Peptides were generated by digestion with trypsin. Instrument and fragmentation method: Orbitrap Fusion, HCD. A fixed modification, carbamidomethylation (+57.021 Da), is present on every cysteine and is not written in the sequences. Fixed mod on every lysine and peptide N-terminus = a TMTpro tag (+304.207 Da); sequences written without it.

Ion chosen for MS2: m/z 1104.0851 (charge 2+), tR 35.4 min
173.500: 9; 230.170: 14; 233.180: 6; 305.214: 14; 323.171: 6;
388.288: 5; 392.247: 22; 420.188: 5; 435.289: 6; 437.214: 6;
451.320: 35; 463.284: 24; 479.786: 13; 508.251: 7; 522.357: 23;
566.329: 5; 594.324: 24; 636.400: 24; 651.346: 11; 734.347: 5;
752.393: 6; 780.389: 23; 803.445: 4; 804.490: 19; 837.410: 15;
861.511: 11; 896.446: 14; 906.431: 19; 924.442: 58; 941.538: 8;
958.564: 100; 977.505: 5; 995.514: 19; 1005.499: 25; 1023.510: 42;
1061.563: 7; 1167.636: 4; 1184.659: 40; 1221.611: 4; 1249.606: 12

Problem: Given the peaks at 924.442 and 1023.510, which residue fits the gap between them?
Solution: Measured gap 99.068 versus residue mass 99.068: a match to valine (V).

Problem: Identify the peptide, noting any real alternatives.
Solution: SAMGEGSVPEPGPANAK, probability 99%

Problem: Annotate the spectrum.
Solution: 958.56 y7, 924.44 b7, 1023.51 b8, 1184.66 y9, 451.32 y1, 1005.50 b8-H2O, 594.32 b3, 463.28 b2, 636.40 y3, 780.39 b5, 522.36 y2, 392.25 b1, 804.49 y5, 995.51 a8, 906.43 b7-H2O, 837.41 b6, 305.21 whole tag, 896.45 a7, 1249.61 b10, 651.35 b4, 861.51 y6, 941.54 y7-NH3, 508.25 PGPANA internal, 435.29 a2, 323.17 PGPA internal, 752.39 a5, 437.21 PGPAN internal, 566.33 a3, 1221.61 a10, 1167.64 y9-NH3

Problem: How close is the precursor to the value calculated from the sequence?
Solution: The calculated value is m/z 1104.0847, and the resulting error is +0.3 ppm.

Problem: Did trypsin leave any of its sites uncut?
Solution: No missed cleavages.

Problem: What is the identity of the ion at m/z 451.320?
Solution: The peak at m/z 451.320 is assigned to y1, which represents the last residue (K), charge 1+.